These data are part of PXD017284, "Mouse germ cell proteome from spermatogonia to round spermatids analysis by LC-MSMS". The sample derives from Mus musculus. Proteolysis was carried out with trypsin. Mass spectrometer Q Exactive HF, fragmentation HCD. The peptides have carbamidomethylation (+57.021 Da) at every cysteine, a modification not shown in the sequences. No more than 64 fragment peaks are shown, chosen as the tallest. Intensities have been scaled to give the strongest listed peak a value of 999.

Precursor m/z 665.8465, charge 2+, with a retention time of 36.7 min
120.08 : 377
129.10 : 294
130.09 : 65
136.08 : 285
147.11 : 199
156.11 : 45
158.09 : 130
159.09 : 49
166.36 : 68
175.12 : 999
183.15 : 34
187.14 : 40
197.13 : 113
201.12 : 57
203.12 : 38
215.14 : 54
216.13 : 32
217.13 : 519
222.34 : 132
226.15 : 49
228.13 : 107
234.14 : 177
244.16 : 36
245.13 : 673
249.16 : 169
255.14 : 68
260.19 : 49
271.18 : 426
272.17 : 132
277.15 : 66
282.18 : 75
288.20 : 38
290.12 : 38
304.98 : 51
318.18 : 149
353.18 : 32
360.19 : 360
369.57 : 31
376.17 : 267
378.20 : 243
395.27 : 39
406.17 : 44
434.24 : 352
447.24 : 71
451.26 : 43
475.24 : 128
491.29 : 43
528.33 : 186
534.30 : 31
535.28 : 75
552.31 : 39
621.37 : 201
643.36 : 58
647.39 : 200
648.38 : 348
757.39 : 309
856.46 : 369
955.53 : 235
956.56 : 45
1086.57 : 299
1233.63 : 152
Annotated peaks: 147.11 = y1 | 244.16 = y2 | 528.33 = y5 | 643.36 = y6 | 757.39 = y7 | 856.46 = y8 | 955.53 = y9 | 1086.57 = y10 | 1233.63 = y11 | 245.13 = b2 | 376.17 = b3 | 475.24 = b4 | 129.10 = y1-H2O | 130.09 = y1-NH3 | 226.15 = y2-H2O | 535.28 = y10-NH3^2 | 217.13 = a2 | 447.24 = a4 | 120.08 = immonium F
Rank 1: PFMVVNDAGRPK
Conf.: firm
PTMs: none | Calculated monoisotopic mass: 1329.6863 Da | Precursor mass error: -5.9 ppm | Bonds covered: 9 of 11 | Specificity: one end was not made by the enzyme | Stretches of unproven order: A8-R10